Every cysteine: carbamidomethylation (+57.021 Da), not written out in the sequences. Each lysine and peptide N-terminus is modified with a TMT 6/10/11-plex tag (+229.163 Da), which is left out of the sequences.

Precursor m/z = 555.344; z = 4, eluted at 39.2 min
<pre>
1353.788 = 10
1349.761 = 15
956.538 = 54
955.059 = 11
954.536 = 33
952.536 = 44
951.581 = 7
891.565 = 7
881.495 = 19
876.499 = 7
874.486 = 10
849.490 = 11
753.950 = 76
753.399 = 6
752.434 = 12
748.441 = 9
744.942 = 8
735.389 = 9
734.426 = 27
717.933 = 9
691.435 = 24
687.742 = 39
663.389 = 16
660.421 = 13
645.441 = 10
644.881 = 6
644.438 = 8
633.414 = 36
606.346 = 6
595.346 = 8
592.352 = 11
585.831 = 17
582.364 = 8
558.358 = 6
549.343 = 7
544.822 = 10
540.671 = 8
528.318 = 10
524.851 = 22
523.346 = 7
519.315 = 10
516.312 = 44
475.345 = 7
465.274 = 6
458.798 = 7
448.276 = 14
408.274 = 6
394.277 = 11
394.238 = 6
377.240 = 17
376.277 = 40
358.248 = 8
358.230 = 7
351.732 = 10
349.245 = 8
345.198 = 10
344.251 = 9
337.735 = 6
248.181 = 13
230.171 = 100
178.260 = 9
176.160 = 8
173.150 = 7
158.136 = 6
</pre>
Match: QKPQDDKPAFK
Estimated confidence: probable
Modifications: only the fixed ones | Calculated mass: 2217.3293 Da | Matched intensity: 27% | Cleavages seen: 7 of 10 | Observed mass: 2217.347 Da | Order taken from the database: P3-D5, P8-A9
Fragment annotation: {"intact tag": 230.171, "y(1)": 376.277, "y(4)": 691.435, "y(5)^2": 524.851, "b(6)^2": 585.831, "y(9)^2": 752.434, "b(5)-18^2": 519.315, "b(5)^2": 528.318, "b(2)-18^2": 349.245, "y(6)^2": 582.364, "b(2)^2": 358.248, "b(1)": 358.230, "y(2)": 523.346}

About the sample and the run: Species: Cricetulus griseus. The sample: tmt channels: CHO-K1-IgG cells, CHL-YN-IgG cells, lung tissue (triplicates); fraction: 12. The peptides come from proteins digested with trypsin. Measured on Orbitrap Fusion Lumos (HCD).